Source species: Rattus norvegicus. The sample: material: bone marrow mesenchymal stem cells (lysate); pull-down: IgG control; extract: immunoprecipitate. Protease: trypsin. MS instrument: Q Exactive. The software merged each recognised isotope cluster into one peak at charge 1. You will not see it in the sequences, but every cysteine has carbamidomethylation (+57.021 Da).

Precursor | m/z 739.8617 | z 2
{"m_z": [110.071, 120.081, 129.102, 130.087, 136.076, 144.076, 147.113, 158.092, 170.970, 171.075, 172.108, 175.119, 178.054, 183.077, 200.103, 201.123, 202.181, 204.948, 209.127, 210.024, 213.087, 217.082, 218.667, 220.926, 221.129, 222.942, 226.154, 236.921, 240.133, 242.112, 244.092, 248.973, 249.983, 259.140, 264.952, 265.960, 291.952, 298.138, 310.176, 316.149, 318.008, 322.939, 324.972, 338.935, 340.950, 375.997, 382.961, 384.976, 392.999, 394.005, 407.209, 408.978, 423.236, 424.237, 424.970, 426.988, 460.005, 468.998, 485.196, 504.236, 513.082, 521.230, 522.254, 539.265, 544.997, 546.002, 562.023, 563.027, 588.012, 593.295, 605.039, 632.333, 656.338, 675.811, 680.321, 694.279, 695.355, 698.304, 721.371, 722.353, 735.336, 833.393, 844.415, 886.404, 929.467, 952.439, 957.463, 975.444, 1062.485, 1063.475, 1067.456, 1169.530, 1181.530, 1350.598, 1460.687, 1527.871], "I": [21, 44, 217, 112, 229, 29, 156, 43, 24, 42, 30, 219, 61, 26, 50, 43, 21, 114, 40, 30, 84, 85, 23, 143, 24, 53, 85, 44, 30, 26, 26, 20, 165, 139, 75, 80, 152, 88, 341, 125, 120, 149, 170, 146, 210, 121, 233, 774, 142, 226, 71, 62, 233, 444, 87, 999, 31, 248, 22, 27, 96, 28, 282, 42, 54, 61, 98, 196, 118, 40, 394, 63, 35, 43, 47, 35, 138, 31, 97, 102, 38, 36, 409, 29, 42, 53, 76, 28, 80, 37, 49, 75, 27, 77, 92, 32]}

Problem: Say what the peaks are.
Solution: y1 +K (147.11), y2 +Y (310.18), y4 +PD (522.25), y5 +A (593.30), y6 +S (680.32), y9 +NSA (952.44), y10 +D (1067.46), y13 +PSV (1350.60), y13^2+ (675.81), b2 +KP (226.15), b10 (957.46), b12 +PD (1169.53), y1-18 (129.10), y1-17 (130.09), y4-18 (504.24), b2-17 (209.13), a10 (929.47), imm Y (136.08)

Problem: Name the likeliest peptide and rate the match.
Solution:
1. KPSVDNSASAPDYK [firm]

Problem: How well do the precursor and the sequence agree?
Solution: By calculation the m/z is 739.8597, which means an error of +2.7 ppm.